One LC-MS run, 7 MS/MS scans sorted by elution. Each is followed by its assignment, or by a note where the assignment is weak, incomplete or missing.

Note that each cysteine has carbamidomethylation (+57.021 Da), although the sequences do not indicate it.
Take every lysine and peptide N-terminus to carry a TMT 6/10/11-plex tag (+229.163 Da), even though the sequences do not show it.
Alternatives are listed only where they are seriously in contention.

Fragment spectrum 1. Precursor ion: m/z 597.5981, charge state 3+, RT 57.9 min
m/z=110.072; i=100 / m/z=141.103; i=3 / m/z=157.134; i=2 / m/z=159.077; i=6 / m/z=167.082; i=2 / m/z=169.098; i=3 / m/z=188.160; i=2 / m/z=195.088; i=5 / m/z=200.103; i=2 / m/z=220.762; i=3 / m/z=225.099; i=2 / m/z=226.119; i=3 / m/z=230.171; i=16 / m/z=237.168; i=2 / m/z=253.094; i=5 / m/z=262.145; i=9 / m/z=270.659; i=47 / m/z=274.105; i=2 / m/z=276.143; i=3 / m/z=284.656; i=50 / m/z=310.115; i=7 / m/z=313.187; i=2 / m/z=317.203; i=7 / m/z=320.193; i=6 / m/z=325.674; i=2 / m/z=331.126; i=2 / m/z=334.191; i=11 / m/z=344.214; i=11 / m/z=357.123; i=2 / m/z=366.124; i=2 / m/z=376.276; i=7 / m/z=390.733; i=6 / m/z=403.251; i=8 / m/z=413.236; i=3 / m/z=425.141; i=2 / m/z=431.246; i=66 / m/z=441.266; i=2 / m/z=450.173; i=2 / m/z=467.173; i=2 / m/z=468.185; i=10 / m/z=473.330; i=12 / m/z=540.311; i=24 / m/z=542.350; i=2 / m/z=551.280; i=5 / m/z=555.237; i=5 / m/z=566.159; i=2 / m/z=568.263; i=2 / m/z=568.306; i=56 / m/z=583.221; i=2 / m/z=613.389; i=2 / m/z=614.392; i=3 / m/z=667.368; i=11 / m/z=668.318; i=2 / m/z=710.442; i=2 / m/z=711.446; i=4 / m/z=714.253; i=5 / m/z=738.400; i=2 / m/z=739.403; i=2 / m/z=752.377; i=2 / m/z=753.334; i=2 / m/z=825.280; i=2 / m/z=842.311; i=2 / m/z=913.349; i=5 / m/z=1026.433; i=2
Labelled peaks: {"y5": 566.159, "b1 +S": 317.203, "b2 +N": 431.246, "b3 +H": 568.306, "b3++": 284.656, "b4 +V": 667.368, "b4++": 334.191, "b5++ +L": 390.733, "y2-H3PO4": 159.077, "y3-H3PO4": 274.105, "y4-H3PO4": 331.126, "y5-H3PO4": 468.185, "y7-H3PO4": 714.253, "y8-H3PO4": 842.311, "y9-H3PO4": 913.349, "y10-H3PO4": 1026.433, "b2-H2O": 413.236, "b3-NH3": 551.280, "b3-NH3++": 276.143, "b4-NH3++": 325.674, "a2": 403.251, "a3": 540.311, "int(HG)": 195.088, "int(AQ)": 200.103, "int(DH-CO)": 225.099, "int(DH)": 253.094, "int(DHG)": 310.115, "int(LAQ)": 313.187, "int(DHGD)": 425.141, "Imm-H": 110.072, "whole tag": 230.171}
Proposed peptide: SNHVLAQMDHGDS(ph)A
Reliability: 99%
Mods: phosphorylation on S13
Theoretical neutral mass: 1789.7658 Da
Explained intensity: 74%
Backbone bonds with an ion: 6 of 13
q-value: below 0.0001
Observed mass: 1789.772 Da

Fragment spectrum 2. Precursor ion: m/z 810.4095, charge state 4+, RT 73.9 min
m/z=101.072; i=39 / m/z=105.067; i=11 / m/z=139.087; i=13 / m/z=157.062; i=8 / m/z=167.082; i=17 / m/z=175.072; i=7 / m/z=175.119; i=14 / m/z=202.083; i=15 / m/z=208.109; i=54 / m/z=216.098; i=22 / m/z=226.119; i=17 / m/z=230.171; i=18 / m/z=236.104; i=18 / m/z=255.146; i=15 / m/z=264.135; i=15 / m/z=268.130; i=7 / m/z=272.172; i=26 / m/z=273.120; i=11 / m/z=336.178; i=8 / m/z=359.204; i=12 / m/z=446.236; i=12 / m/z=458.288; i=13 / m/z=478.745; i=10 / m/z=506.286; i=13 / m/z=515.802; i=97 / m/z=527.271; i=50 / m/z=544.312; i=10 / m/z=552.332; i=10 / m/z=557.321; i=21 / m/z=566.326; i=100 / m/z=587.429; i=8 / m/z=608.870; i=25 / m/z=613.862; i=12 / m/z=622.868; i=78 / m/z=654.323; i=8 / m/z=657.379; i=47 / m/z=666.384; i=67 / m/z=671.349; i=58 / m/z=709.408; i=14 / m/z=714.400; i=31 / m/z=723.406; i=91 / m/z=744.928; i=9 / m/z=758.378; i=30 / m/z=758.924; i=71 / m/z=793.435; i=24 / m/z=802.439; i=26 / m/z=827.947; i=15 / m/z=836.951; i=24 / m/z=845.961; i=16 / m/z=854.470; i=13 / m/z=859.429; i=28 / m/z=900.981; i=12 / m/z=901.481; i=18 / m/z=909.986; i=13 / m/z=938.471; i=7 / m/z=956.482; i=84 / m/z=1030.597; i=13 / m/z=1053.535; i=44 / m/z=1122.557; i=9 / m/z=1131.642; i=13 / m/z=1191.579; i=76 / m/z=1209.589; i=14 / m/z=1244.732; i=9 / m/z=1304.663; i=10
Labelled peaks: {"y1 +R": 175.119, "y2 +P": 272.172, "y3 +S": 359.204, "y4 +S": 446.236, "y6 +PQ": 671.349, "y6++": 336.178, "y7 +S": 758.378, "y8 +T": 859.429, "y9 +P": 956.482, "y9++": 478.745, "y10 +P": 1053.535, "y10++": 527.271, "b1 +K": 587.429, "b4++ +QAE": 458.288, "b5 +D": 1030.597, "b5++": 515.802, "b6 +T": 1131.642, "b6++": 566.326, "b7 +I": 1244.732, "b7++": 622.868, "b8++ +S": 666.384, "b9++ +N": 723.406, "b10++ +A": 758.924, "b11++ +S": 802.439, "b12++ +S": 845.961, "b13++ +Q": 909.986, "y2-NH3": 255.146, "y6-NH3": 654.323, "y9-H2O": 938.471, "y11-H3PO4": 1122.557, "y12-H3PO4": 1209.589, "b6-H2O++": 557.321, "b7-H2O++": 613.862, "b8-H2O++": 657.379, "b9-H2O++": 714.400, "b11-H2O++": 793.435, "b12-H2O++": 836.951, "b13-H2O++": 900.981, "b13-NH3++": 901.481, "int(SS-H2O)": 157.062, "int(SS)": 175.072, "int(SN)": 202.083, "int(SQ)": 216.098, "int(PQ)": 226.119, "int(SNA)": 273.120, "Imm-Q": 101.072, "whole tag": 230.171}
Proposed peptide: KQAEDTISNASSQLSS(ph)PPTSPQSSPR
Reliability: 95%
Mods: phosphorylation on S16
Theoretical neutral mass: 3237.5920 Da
Explained intensity: 81%
Backbone bonds with an ion: 20 of 25
Observed mass: 3237.609 Da

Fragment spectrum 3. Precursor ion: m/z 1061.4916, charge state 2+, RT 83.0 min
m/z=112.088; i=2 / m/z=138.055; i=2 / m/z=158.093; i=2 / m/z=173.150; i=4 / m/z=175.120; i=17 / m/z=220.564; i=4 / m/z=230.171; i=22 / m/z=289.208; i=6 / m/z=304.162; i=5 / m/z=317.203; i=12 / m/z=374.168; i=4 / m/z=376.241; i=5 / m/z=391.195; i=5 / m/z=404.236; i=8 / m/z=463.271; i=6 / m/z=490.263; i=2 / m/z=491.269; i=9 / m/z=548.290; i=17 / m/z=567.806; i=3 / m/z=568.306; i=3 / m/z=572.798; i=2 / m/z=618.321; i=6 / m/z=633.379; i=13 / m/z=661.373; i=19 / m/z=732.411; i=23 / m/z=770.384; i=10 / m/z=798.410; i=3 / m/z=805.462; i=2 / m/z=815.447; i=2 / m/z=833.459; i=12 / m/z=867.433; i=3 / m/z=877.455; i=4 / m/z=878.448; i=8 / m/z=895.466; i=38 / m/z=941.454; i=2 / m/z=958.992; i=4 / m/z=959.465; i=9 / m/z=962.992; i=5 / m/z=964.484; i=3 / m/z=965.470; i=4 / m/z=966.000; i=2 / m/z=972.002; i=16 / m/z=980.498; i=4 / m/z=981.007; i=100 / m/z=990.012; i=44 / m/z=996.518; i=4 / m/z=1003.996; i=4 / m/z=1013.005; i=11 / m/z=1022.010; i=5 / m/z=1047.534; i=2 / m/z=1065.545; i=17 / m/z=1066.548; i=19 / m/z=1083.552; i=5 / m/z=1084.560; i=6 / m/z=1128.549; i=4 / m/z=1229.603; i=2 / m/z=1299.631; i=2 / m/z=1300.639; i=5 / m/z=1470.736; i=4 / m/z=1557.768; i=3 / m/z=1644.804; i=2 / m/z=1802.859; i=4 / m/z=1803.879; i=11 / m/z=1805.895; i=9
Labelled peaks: {"y1 +R": 175.120, "y2 +E": 304.162, "y3 +S": 391.195, "y4 +V": 490.263, "y6 +GA": 618.321, "y9 +PPM(ox)": 959.465, "b1 +S": 317.203, "b2 +S": 404.236, "b3 +S": 491.269, "b4 +G": 548.290, "b5 +L": 661.373, "b6 +A": 732.411, "b7 +T": 833.459, "b8 +Y": 996.518, "y1-NH3": 158.093, "y3-NH3": 374.168, "y8-CH4SO": 798.410, "y9-CH4SO": 895.466, "y9-H2O": 941.454, "b7-H2O": 815.447, "b9-H3PO4": 1065.545, "a1": 289.208, "a2": 376.241, "a3": 463.271, "a5": 633.379, "a7": 805.462, "Imm-R-NH3": 112.088, "whole tag": 230.171, "b9-H3PO4 isotope": 1066.548}
Proposed peptide: SSSGLATYS(ph)PPM(ox)GAVSER
Reliability: 99%
Mods: phosphorylation on S9 and oxidation on M12
Theoretical neutral mass: 2120.9652 Da
Explained intensity: 49%
Backbone bonds with an ion: 14 of 17
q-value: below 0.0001
Observed mass: 2120.969 Da

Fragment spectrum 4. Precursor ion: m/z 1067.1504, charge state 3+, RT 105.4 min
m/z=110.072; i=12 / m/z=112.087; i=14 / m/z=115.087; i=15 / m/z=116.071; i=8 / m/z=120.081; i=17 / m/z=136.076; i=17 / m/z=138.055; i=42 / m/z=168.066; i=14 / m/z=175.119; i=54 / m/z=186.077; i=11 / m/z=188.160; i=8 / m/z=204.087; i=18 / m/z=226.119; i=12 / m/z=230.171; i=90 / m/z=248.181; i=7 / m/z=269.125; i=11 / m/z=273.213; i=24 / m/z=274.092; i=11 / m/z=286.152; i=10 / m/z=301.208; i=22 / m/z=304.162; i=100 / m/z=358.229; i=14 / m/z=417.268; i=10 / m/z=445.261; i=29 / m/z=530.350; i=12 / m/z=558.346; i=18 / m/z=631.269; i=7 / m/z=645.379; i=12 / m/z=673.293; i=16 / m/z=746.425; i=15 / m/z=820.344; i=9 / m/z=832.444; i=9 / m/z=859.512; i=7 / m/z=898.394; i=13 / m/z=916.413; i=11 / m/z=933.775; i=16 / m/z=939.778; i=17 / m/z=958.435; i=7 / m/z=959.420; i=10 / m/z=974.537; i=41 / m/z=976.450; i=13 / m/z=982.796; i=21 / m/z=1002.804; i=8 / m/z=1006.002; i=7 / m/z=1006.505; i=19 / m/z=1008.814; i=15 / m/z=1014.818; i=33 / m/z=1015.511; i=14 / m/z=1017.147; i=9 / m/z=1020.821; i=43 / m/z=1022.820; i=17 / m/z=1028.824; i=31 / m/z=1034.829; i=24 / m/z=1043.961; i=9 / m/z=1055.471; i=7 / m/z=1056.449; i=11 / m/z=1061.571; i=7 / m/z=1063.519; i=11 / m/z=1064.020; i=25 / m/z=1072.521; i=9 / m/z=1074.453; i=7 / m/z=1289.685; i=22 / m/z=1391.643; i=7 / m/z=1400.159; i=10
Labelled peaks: {"y1 +R": 175.119, "y2 +E": 304.162, "y8": 976.450, "b1 +A": 301.208, "b2 +G": 358.229, "b3 +S": 445.261, "b4 +I": 558.346, "b5 +S": 645.379, "b6 +T": 746.425, "b7 +L": 859.512, "b8 +D": 974.537, "b9 +S": 1061.571, "b11 +LD": 1289.685, "b14++ +FAR": 832.444, "y2-H2O": 286.152, "y5-H2O": 631.269, "y8-H2O": 958.435, "y8-NH3": 959.420, "y9-NH3": 1074.453, "b17-H3PO4++": 1006.002, "b18-H3PO4++": 1063.519, "a1": 273.213, "a3": 417.268, "a4": 530.350, "Imm-R-NH3": 112.087, "Imm-F": 120.081, "Imm-Y": 136.076, "whole tag": 230.171, "b18-H3PO4++ isotope": 1064.020}
Proposed peptide: AGSISTLDSLDFARYS(ph)DDGNRETDER
Reliability: 98%
Mods: phosphorylation on S16
Theoretical neutral mass: 3198.4305 Da
Explained intensity: 54%
Backbone bonds with an ion: 14 of 25
Observed mass: 3198.429 Da

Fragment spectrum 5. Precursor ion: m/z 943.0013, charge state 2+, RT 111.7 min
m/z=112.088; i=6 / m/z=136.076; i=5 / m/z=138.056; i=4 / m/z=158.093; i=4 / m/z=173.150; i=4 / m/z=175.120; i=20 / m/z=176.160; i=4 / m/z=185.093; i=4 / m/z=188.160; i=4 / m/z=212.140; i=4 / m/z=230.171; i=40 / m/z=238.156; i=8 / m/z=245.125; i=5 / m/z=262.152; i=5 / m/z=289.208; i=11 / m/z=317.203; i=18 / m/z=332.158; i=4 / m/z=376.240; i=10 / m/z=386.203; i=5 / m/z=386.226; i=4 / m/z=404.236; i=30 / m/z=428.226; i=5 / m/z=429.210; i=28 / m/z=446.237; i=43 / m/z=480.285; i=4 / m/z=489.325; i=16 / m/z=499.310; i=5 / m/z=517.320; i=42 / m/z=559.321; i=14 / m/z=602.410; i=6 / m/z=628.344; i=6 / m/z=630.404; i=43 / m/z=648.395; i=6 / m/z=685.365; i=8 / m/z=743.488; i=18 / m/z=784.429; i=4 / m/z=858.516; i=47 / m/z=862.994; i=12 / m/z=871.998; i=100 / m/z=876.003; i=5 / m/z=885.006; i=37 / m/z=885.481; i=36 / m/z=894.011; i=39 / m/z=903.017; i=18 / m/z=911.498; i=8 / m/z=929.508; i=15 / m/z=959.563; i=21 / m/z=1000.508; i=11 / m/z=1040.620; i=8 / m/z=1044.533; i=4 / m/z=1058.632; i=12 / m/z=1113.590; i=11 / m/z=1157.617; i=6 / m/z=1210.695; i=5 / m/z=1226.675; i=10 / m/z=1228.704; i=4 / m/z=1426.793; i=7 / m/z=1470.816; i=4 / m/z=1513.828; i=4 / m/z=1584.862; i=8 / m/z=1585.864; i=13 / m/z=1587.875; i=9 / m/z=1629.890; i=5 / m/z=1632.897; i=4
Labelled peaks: {"y1 +R": 175.120, "y2 +S": 262.152, "y4 +PS": 446.237, "y5 +I": 559.321, "b1 +S": 317.203, "b2 +S": 404.236, "b3 +L": 517.320, "b4 +L": 630.404, "b5 +L": 743.488, "b6 +D": 858.516, "b7 +T": 959.563, "b8 +V": 1058.632, "y1-NH3": 158.093, "y2-NH3": 245.125, "y3-NH3": 332.158, "y4-H2O": 428.226, "y4-NH3": 429.210, "y6-H3PO4": 628.344, "y9-H3PO4": 929.508, "y10-H3PO4": 1044.533, "y11-H3PO4": 1157.617, "y14-H3PO4": 1470.816, "b2-H2O": 386.226, "b3-H2O": 499.310, "b8-H2O": 1040.620, "b10-H3PO4": 1228.704, "a1": 289.208, "a2": 376.240, "a3": 489.325, "a4": 602.410, "p-H3PO4++": 894.011, "int(PS)": 185.093, "Imm-R-NH3": 112.088, "whole tag": 230.171}
Proposed peptide: SSLLLDTVTS(ph)IPSSR
Reliability: 95%
Mods: phosphorylation on S10
Theoretical neutral mass: 1883.9808 Da
Explained intensity: 60%
Backbone bonds with an ion: 12 of 14
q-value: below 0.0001
Observed mass: 1883.988 Da

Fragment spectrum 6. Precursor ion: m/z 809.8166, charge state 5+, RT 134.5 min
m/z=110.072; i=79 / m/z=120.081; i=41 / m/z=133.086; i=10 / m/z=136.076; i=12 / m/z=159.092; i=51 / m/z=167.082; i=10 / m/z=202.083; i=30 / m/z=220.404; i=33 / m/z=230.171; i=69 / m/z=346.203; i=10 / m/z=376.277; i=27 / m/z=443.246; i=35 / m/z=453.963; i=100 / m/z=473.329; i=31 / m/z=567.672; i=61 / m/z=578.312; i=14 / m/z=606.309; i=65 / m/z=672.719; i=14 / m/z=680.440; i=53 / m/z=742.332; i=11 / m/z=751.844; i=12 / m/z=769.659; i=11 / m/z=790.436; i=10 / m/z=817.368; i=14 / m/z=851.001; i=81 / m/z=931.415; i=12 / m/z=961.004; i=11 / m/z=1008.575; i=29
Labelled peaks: {"y1 +K": 376.277, "y7++": 680.440, "y7+++": 453.963, "y10++ +PED": 851.001, "y10+++": 567.672, "y13++ +SLD": 1008.575, "y13+++": 672.719, "y16+++ +SEH": 790.436, "b5": 817.368, "b6 +N": 931.415, "b3-H3PO4": 443.246, "b4-H3PO4": 606.309, "int(NS)": 202.083, "Imm-H": 110.072, "Imm-Y": 136.076, "Imm-W": 159.092, "whole tag": 230.171}
Proposed peptide: SGS(ph)YLNSSINSAWSEHSLDPEDIRDELKK
Reliability: 70%
Runners-up: S(ph)GSYLNSSINSAWSEHSLDPEDIRDELKK (confidence 15%)
The doubt is over which residue is modified.
Observed mass: 4044.047 Da

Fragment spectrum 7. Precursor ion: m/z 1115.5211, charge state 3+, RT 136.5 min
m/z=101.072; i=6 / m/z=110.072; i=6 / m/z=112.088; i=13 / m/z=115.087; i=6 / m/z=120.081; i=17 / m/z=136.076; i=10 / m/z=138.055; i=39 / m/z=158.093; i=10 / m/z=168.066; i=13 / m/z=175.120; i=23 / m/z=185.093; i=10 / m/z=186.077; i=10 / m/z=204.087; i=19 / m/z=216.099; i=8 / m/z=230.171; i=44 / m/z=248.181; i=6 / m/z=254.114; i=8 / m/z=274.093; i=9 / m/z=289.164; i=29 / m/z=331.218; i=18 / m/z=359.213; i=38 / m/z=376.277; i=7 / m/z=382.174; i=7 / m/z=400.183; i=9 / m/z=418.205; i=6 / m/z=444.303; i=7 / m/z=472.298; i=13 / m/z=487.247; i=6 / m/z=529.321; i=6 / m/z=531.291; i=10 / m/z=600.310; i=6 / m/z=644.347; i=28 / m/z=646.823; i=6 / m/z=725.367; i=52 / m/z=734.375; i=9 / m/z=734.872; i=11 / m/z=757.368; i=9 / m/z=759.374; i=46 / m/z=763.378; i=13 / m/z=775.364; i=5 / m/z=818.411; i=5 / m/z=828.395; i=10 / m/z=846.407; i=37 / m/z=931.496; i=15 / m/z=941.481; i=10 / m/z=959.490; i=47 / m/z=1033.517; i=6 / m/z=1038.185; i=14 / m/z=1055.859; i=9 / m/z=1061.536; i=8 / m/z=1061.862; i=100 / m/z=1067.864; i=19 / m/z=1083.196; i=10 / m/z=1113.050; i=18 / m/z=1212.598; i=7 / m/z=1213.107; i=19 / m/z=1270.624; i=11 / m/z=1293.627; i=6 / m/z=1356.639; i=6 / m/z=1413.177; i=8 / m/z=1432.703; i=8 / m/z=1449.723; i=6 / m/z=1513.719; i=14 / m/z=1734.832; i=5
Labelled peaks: {"y1 +R": 175.120, "y3 +GG": 289.164, "y4 +E": 418.205, "y5 +L": 531.291, "b1 +E": 359.213, "b2 +L": 472.298, "b3 +G": 529.321, "b4 +D": 644.347, "b5 +D": 759.374, "b6 +S": 846.407, "b7 +L": 959.490, "y1-NH3": 158.093, "y6-H3PO4": 600.310, "y7-H3PO4": 763.378, "y13-H3PO4": 1513.719, "y13-H3PO4++": 757.368, "b6-H2O": 828.395, "b7-H2O": 941.481, "b10-H2O": 1212.598, "a1": 331.218, "a2": 444.303, "a6": 818.411, "a7": 931.496, "int(PS)": 185.093, "int(SQ)": 216.099, "int(PSSQ)": 400.183, "Imm-Q": 101.072, "Imm-R-NH3": 112.088, "Imm-F": 120.081, "Imm-Y": 136.076, "whole tag": 230.171}
Proposed peptide: ELGDDSLPSSQFLDGM(ox)NYLRYS(ph)LEGGR
Reliability: 99%
Mods: oxidation on M16 and phosphorylation on S22
Theoretical neutral mass: 3343.5271 Da
Explained intensity: 53%
Backbone bonds with an ion: 11 of 26
Observed mass: 3343.541 Da

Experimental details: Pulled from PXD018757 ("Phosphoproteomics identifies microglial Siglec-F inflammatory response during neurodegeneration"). Species of origin: Mus musculus. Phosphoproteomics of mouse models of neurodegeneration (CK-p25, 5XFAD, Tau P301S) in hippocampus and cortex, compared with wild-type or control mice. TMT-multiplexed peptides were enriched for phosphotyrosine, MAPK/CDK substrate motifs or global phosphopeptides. Sample conditions: method: TMT labelled, phosphopeptide enrichment, LC-MS/MS. The peptides come from proteins digested with trypsin. Fragmentation type: HCD.